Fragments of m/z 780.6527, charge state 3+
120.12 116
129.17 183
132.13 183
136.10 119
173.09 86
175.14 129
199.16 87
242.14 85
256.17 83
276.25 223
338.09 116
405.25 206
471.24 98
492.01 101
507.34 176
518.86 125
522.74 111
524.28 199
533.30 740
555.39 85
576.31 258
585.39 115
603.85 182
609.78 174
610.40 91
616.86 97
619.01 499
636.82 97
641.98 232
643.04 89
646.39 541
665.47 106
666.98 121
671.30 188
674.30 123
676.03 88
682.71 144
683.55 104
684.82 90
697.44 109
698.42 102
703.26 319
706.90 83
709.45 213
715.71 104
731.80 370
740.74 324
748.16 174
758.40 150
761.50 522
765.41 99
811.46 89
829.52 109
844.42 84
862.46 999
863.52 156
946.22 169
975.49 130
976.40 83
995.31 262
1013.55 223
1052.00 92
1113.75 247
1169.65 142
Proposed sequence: SLHGEFSAS[Phospho]DSS[Phospho]LTDIQETR [55%]; SLHGEFSASDS[Phospho]S[Phospho]LTDIQETR [25%]; SLHGEFSAS[Phospho]DS[Phospho]SLTDIQETR [20%]
Measured neutral mass: 2338.936 Da
Peaks accounted for under the best match: 175.14: y1 | 276.25: y2 | 405.25: y3 | 533.30: y4 | 646.39: y5 | 761.50: y6 | 862.46: y7 | 975.49: y8 | 524.28: b5 | 671.30: b6 | 758.40: b7 | 829.52: b8 | 844.42: y7-H2O | 811.46: b8-H2O | 507.34: b10-H3PO4++ | 674.30: b12-H2O++ | 748.16: parent-H3PO4+++ | 120.12: immonium F | 863.52: y7 iso1 | 976.40: y8 iso1

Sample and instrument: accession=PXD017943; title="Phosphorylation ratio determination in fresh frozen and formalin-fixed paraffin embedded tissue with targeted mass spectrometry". The specimen is from Homo sapiens. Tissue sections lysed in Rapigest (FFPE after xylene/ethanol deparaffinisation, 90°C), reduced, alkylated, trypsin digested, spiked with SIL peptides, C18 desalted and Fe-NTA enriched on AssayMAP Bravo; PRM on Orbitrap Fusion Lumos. The sample: material: fresh frozen brain tissue; clinical group: glioblastoma multiforme. Instrument = Orbitrap Fusion Lumos. Fragment tolerance: 0.5 m/z.